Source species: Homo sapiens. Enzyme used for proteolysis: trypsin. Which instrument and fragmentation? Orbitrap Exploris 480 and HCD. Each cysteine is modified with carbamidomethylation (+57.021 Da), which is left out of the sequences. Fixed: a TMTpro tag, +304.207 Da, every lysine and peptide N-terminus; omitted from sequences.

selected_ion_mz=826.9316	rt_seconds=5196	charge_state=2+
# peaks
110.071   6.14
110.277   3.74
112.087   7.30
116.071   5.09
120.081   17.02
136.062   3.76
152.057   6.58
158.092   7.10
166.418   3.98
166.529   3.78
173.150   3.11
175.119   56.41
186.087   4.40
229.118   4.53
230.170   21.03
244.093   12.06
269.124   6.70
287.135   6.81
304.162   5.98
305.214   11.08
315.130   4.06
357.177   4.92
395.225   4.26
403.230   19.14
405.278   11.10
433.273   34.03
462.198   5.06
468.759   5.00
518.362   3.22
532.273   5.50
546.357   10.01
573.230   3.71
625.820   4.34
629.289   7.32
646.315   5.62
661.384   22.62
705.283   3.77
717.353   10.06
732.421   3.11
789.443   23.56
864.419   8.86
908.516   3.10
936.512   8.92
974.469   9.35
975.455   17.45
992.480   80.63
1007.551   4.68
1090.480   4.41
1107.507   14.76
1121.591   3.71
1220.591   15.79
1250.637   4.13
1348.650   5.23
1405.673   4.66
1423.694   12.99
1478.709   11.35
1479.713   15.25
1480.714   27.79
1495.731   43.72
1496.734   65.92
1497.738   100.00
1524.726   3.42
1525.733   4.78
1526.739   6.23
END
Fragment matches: y8 992.48; y1 175.12; b1 433.27; b4 789.44; b3 661.38; y3 403.23; y8-NH3 975.46; imm. F 120.08; y10 1220.59; y9 1107.51; int DQ 244.09; a1 405.28; whole tag 305.21; y6 717.35; b2 546.36; y8-H2O 974.47; b5 936.51; y7 864.42; y5-NH3 629.29; imm. R-NH3 112.09; y1-NH3 158.09; y2-NH3 287.14; y2 304.16; y5 646.32; y4 532.27; int DQFA 462.20; int IDQ 357.18; b6 1007.55; int ID 229.12; y9-NH3 1090.48; int AN 186.09; b8 1250.64; int ANE 315.13; b7 1121.59; a2 518.36; a5 908.52
Match: QIDQFANEVER
Estimated confidence: high, 99%
PTMs: only the fixed ones
Precursor error: -0.2 ppm
Protein's organism: Homo sapiens
Measured neutral mass: 1651.849 Da
Order not fixed by the main ion series: none